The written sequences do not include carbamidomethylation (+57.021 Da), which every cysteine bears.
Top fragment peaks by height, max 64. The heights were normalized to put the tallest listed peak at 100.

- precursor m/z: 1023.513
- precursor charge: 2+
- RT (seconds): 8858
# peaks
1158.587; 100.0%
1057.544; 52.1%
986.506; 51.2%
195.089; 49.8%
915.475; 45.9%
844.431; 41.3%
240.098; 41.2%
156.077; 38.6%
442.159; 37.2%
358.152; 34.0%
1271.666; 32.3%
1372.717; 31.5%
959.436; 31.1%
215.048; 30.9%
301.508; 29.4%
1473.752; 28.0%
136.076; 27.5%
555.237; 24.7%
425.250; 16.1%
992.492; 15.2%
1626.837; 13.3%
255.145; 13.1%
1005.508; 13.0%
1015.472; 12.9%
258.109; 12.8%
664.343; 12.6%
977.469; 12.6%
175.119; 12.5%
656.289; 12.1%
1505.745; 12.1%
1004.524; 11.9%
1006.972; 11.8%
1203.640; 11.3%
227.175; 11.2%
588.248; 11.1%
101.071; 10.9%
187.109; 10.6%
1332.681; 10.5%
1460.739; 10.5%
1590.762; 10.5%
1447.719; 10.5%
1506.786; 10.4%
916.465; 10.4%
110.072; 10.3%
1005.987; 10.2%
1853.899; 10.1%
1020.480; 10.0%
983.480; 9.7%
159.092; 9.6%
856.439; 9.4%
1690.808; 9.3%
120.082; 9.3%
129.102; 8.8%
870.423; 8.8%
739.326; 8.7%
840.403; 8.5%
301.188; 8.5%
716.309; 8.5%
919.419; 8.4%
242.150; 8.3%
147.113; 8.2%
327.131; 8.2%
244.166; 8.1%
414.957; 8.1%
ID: EQSDLTTLTAAAYQQGLVH - 99%
PTMs: none
Calculated mass: 2045.0065 Da
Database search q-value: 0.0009
Taxon: Gallus gallus
Precursor neutral mass: 2045.011 Da
Stretches of unproven order: E1-Q2, S3-T6, Y13-Q15, G16-L17
What each peak is:
156.08  y1 +H
255.15  y2 +V
425.25  y4 +GL
844.43  y7 +YQQ
915.48  y8 +A
986.51  y9 +A
1057.54  y10 +A
1158.59  y11 +T
1271.67  y12 +L
1372.72  y13 +T
258.11  b2 +EQ
664.34  y6-NH3
240.10  b2-H2O
327.13  b3-H2O
442.16  b4-H2O
555.24  b5-H2O
656.29  b6-H2O
870.42  b8-H2O
101.07  immonium Q
110.07  immonium H
136.08  immonium Y

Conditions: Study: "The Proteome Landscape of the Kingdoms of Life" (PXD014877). Experimental condition: organism: Gallus gallus; fraction: high-pH fraction 7. Enzyme used for proteolysis: trypsin. These are HCD spectra acquired on Q Exactive.